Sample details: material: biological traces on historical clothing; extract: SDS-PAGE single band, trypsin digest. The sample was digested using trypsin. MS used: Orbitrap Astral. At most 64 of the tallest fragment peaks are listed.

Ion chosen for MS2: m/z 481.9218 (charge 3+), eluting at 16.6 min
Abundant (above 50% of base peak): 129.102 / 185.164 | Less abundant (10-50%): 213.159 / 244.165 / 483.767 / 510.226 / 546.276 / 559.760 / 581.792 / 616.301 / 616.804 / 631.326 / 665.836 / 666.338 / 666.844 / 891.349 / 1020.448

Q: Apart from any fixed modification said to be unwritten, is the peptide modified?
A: Yes. On the peptide: carbamidomethylation on C10.

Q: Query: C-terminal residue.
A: Residue: lysine (K).

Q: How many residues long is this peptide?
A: It contains 13 residues.

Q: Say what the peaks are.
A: y2 at 244.165, y8 at 891.349, y9²⁺ at 510.226, y10²⁺ at 559.760, y11²⁺ at 616.301, y12²⁺ at 665.836, b2 at 213.159, y1-H2O at 129.102, a2 at 185.164, y11²⁺ 13C at 616.804, y12²⁺ 13C at 666.338, y12²⁺ 13C2 at 666.844

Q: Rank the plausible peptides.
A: IVLVKGDDAC[Carbamidomethyl]EPK
Certainty: near certain
Other possibilities: none close

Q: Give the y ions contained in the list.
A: y2, y8, y9, y10, y11 and y12.

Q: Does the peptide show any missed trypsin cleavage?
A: After K5; 1 in total.

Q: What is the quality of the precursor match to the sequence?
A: Taking 481.9219 as the calculated m/z, the error equals -0.2 ppm.

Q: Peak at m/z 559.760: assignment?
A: The peak at m/z 559.760 is the ion y10²⁺, which here means the last 10 residues (VKGDDACEPK), charge 2+.